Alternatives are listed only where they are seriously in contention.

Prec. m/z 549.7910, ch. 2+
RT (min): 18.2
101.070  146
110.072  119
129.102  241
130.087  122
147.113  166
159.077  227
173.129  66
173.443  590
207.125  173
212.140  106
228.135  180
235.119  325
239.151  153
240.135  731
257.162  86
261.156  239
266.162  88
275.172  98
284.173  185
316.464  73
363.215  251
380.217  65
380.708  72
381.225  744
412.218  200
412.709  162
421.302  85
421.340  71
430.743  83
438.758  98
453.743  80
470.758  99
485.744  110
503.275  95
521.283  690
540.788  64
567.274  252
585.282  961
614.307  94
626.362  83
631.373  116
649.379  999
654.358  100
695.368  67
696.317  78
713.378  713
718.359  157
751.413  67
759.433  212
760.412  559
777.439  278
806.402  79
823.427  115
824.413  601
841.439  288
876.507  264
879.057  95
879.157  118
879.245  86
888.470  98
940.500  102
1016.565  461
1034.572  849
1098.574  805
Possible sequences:
#1 GTVQKGM[+15.9949]PHK, 0.99
Elemental formula: C46H79N15O14S | Theoretical neutral mass: 1097.5652 Da | Precursor error: +2.1 ppm | Backbone bonds with an ion: 8 of 9 | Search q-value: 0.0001 | Order not fixed by the main ion series: G6-M7
Explained peaks: {"y1+": 147.113, "y2+": 284.173, "y3+": 381.225, "y5+": 585.282, "y6+": 713.378, "y7+": 841.439, "y8+": 940.500, "y8++": 470.758, "y9++": 521.283, "b2+": 159.077, "b7+": 718.359, "y1-H2O+": 129.102, "y1-NH3+": 130.087, "y2-H2O+": 266.162, "y3-H2O+": 363.215, "y6-CH4SO+": 649.379, "y7-CH4SO+": 777.439, "y7-NH3+": 824.413, "y7-NH3++": 412.709, "y8-CH4SO+": 876.507, "y8-CH4SO++": 438.758, "b3-H2O+": 240.135, "b7-CH4SO+": 654.358, "b8-CH4SO+": 751.413, "b9-CH4SO+": 888.470, "parent-H2O++": 540.788, "parent+": 1098.574, "imm(Q)": 101.070, "imm(H)": 110.072}

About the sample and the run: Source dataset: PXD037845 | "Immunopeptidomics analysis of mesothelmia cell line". Organism: Homo sapiens. The peptides under study were measured in the absence of a protease digestion step. Tandem mass spectra were obtained on Orbitrap Fusion.